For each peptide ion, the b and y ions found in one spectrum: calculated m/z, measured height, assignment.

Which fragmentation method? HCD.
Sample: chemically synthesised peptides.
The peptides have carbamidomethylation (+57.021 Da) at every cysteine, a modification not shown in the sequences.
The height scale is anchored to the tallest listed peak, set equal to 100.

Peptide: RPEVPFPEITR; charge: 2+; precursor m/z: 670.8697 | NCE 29
• 175.119|72 <y1>
• 254.161|41 <b2>
• 383.204|52 <b3>
• 389.251|62 <y3>
• 476.748|8 <b8++>
• 482.272|27 <b4>
• 592.819|8 <y10++>
• 615.346|8 <y5>
• 726.393|49 <b6>
• 823.446|7 <b7>
• 859.467|66 <y7>
• 952.489|83 <b8>
• 958.536|56 <y8>
• 1065.573|18 <b9>
• 1087.578|28 <y9>
• 1166.620|28 <b10>
• 1184.631|100 <y10>

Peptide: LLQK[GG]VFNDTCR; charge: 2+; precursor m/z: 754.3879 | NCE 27
• 175.119|5 <y1>
• 227.175|13 <b2>
• 335.150|6 <y2>
• 355.234|14 <b3>
• 436.197|17 <y3>
• 551.224|16 <y4>
• 577.275|12 <y8++>
• 597.372|19 <b4>
• 641.304|49 <y9++>
• 665.267|35 <y5>
• 696.440|28 <b5>
• 697.846|30 <y10++>
• 812.336|100 <y6>
• 843.509|10 <b6>
• 911.404|78 <y7>
• 957.552|3 <b7>
• 1072.579|5 <b8>
• 1153.542|43 <y8>
• 1173.626|1 <b9>
• 1281.600|19 <y9>

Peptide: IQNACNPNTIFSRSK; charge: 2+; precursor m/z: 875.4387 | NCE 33
• 242.150|33 <b2>
• 356.193|24 <b3>
• 427.230|10 <b4>
• 477.278|17 <y4>
• 525.291|6 <y9++>
• 624.346|33 <y5>
• 662.327|3 <y11++>
• 697.846|5 <y12++>
• 701.304|6 <b6>
• 737.430|7 <y6>
• 754.867|15 <y13++>
• 818.897|5 <y14++>
• 838.478|8 <y7>
• 952.521|7 <y8>
• 1049.574|100 <y9>
• 1163.617|37 <y10>
• 1323.647|36 <y11>
• 1394.685|22 <y12>
• 1508.727|34 <y13>

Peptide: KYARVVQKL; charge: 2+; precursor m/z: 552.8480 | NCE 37
• 260.197|29 <y2>
• 359.224|6 <b6++>
• 487.301|9 <b8++>
• 519.304|13 <b4>
• 618.372|7 <b5>
• 717.441|29 <b6>
• 813.531|29 <y7>
• 845.499|100 <b7>
• 976.594|38 <y8>

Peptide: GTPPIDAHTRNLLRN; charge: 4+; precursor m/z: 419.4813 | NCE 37
• 133.061|7 <y1>
• 159.076|30 <b2>
• 289.162|4 <y2>
• 341.865|6 <y8+++>
• 365.544|4 <y9+++>
• 393.241|2 <y6++>
• 402.246|5 <y3>
• 441.581|2 <y11+++>
• 443.764|18 <y7++>
• 466.266|2 <b5>
• 473.932|10 <y12+++>
• 506.283|5 <y13+++>
• 512.294|13 <y8++>
• 515.330|7 <y4>
• 547.812|78 <y9++>
• 605.326|100 <y10++>
• 629.373|7 <y5>
• 661.868|60 <y11++>
• 693.878|2 <b13++>
• 710.394|51 <y12++>

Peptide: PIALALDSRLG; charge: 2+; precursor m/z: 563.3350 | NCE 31
• 211.144|41 <b2>
• 282.181|55 <b3>
• 345.224|1 <y3>
• 395.265|14 <b4>
• 432.257|33 <y4>
• 466.302|10 <b5>
• 469.277|3 <b9++>
• 547.283|14 <y5>
• 579.386|2 <b6>
• 660.367|27 <y6>
• 694.413|2 <b7>
• 731.405|52 <y7>
• 844.489|34 <y8>
• 915.526|100 <y9>
• 1028.610|13 <y10>

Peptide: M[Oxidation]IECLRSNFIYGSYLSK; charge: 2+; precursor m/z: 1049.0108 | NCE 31
• 147.113|33 <y1>
• 234.145|100 <y2>
• 261.127|10 <b2>
• 347.229|57 <y3>
• 510.292|38 <y4>
• 584.268|57 <b9++>
• 597.324|19 <y5>
• 640.810|33 <b10++>
• 654.346|67 <y6>
• 722.342|10 <b11++>
• 750.852|10 <b12++>
• 794.368|5 <b13++>
• 817.409|57 <y7>
• 854.430|10 <y14++>
• 918.951|19 <y15++>
• 930.493|19 <y8>
• 1020.460|10 <b8>
• 1167.529|33 <b9>
• 1280.613|62 <b10>
• 1443.676|29 <b11>
• 1587.729|10 <b13>